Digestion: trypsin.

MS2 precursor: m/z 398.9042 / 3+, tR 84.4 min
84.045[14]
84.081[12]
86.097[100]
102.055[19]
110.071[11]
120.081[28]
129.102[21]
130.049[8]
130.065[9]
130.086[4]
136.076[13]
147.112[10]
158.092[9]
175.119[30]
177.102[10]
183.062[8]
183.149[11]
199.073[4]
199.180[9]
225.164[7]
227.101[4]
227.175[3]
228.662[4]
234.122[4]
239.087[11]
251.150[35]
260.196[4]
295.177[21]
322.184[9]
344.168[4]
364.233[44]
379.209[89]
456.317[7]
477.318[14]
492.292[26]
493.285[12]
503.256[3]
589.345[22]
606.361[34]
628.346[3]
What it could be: {"LHLIEPLGFR": 0.99}
Modified residues: none | Elemental formula: C57H91N15O13 | Calculated mass: 1193.6921 Da | Intensity explained: 75% | Cleavages seen: 8 of 9 | Order not fixed by the main ion series: L1-H2
Fragment ions:
84.045[14] = immonium E-H2O
84.081[12] = unknown
86.097[100] = immonium L/I
102.055[19] = immonium E
110.071[11] = immonium H
120.081[28] = immonium F
129.102[21] = unknown
130.049[8] = unknown
130.065[9] = unknown
130.086[4] = unknown
136.076[13] = unknown
147.112[10] = unknown
158.092[9] = y1-NH3
175.119[30] = y1
177.102[10] = unknown
183.062[8] = unknown
183.149[11] = unknown
199.073[4] = unknown
199.180[9] = internal LI-CO
225.164[7] = unknown
227.101[4] = internal EP
227.175[3] = internal LI
228.662[4] = unknown
234.122[4] = unknown
239.087[11] = unknown
251.150[35] = b2
260.196[4] = unknown
295.177[21] = y5^2+
322.184[9] = y2
344.168[4] = unknown
364.233[44] = b3
379.209[89] = y3
456.317[7] = unknown
477.318[14] = b4
492.292[26] = y4
493.285[12] = unknown
503.256[3] = unknown
589.345[22] = y5
606.361[34] = b5
628.346[3] = unknown